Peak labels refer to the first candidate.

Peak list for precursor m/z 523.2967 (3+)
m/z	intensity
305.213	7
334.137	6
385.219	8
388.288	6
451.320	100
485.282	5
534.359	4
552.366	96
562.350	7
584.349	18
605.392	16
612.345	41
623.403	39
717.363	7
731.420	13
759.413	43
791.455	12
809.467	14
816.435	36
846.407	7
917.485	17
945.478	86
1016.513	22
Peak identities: 451.32 is y1 +K[TMTpro] | 552.37 is y2 +T | 623.40 is y3 +A | 809.47 is y5 +GE | 385.22 is b3 +VER | 612.35 is b5 +QV | 759.41 is b6 +F | 816.44 is b7 +G | 945.48 is b8 +E | 1016.51 is b9 +A | 534.36 is y2-H2O | 605.39 is y3-H2O | 791.46 is y5-H2O | 584.35 is a5 | 731.42 is a6 | 917.49 is a8 | 334.14 is internal FGE | 305.21 is cleaved tag
Candidate: VERQVFGEATK[TMTpro] (99%)
Mods: a TMTpro tag on K11 | Elemental formula: C63[13C]7H115N17[15N]2O21 | Theoretical neutral mass: 1566.8690 Da | Precursor mass error: -0.5 ppm | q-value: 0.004 | Order taken from the database: V1-R3, Q4-V5

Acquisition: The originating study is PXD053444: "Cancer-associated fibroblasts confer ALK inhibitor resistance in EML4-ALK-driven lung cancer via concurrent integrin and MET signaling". The sample was prepared from Homo sapiens. The sample: run type: fraction series; extract: whole proteome (no phospho-enrichment); tmt channels: vehicle (DMSO) or ALK inhibitor (AL1), monoculture or coculture with fibroblasts, 4 replicates each; fraction: 07. Enzyme: trypsin. Acquired on Q Exactive.